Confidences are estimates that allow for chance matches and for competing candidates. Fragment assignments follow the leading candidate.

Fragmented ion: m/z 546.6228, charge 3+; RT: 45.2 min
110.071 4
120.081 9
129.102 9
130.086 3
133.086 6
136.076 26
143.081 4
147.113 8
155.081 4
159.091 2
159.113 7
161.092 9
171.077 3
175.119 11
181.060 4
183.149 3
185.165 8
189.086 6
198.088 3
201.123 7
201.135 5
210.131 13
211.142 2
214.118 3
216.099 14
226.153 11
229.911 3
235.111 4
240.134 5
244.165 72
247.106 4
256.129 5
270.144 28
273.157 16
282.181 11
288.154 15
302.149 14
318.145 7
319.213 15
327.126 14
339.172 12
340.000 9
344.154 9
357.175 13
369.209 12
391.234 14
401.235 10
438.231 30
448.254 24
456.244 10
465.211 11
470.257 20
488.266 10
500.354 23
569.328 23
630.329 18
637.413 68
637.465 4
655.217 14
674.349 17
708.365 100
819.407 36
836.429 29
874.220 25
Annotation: 147.11 y1 | 244.17 y2 | 391.23 y3 | 448.25 y4 | 273.16 y5^2+ | 708.37 y6 | 836.43 y7 | 189.09 b2 | 288.15 b3 | 401.24 b4 | 488.27 b5 | 129.10 y1-H2O | 130.09 y1-NH3 | 226.15 y2-H2O | 819.41 y7-NH3 | 171.08 b2-H2O | 270.14 b3-H2O | 470.26 b5-H2O | 569.33 b6-H2O | 161.09 a2 | 155.08 internal PG | 198.09 internal SQ-H2O | 201.12 internal IS | 216.10 internal SQ | 302.15 internal PGF | 318.15 internal YPG | 344.15 internal SQQ | 465.21 internal YPGF | 120.08 immonium F | 136.08 immonium Y
Potential peptides:
1) TSVISVSQQYPGFPK, probability 99%
Modified residues: none
Elemental formula: C75H116N18O23
Monoisotopic mass: 1636.8461 Da
Precursor error: +0.3 ppm
Matched intensity: 59%
Bonds covered: 11 of 14
Organism: Chlamydomonas reinhardtii
Measured neutral mass: 1636.847 Da
Order not fixed by the main ion series: T1-S2, V6-Q8

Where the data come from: Species: Chlamydomonas reinhardtii. The sample: material: cells, membrane-enriched pellet; treatment: UV-B; time: 16 h; medium: High Salt Medium. The peptides come from proteins digested with trypsin. Measured on Q Exactive HF.